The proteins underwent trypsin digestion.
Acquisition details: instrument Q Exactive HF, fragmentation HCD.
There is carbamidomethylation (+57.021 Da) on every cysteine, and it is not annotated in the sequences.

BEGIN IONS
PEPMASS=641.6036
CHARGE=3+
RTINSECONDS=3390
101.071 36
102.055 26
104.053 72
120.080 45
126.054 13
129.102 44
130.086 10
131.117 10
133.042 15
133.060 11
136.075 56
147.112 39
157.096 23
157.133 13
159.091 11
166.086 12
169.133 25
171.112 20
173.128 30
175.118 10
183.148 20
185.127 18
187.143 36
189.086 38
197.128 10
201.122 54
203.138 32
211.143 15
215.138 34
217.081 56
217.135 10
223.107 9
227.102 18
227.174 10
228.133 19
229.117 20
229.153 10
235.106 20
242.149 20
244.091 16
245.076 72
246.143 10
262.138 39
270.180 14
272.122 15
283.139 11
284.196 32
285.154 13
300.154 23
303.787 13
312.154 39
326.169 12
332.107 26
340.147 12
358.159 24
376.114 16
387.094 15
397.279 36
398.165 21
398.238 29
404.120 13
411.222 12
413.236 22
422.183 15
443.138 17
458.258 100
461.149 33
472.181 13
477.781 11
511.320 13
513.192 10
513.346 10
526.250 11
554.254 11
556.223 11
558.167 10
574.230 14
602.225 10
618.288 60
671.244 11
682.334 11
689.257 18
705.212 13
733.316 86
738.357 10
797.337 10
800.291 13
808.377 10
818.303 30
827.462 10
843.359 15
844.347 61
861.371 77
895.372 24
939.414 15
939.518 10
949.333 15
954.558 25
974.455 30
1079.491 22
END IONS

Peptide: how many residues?
It contains 16 residues.

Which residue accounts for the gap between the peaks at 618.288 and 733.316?
Delta = 115.028; match: aspartate (D) (residue mass 115.027).

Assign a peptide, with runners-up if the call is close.
  SEDEIDEMLQDCPVDK (confidence 99%)

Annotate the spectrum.
458.26 → y(4)
733.32 → y(6)
861.37 → y(7)
104.05 → imm. M
844.35 → y(7)-17
618.29 → y(5)
217.08 → b(2)
129.10 → y(1)-18
262.14 → y(2)
147.11 → y(1)
312.15 → PVD internal
189.09 → a(2)
101.07 → imm. Q
461.15 → b(4)
818.30 → b(7)
974.46 → y(8)
332.11 → b(3)
102.06 → imm. E
358.16 → y(6)-18(2+)
689.26 → b(6)
443.14 → b(4)-18
376.11 → DEM internal
422.18 → y(7)-18(2+)
133.04 → imm. C(cam)
843.36 → y(7)-18
949.33 → b(8)
574.23 → b(5)
472.18 → DCPV internal
800.29 → b(7)-18
404.12 → QDC internal
556.22 → b(5)-18
671.24 → b(6)-18
130.09 → y(1)-17

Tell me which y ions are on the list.
y1, y2, y4, y5, y6, y7 and y8.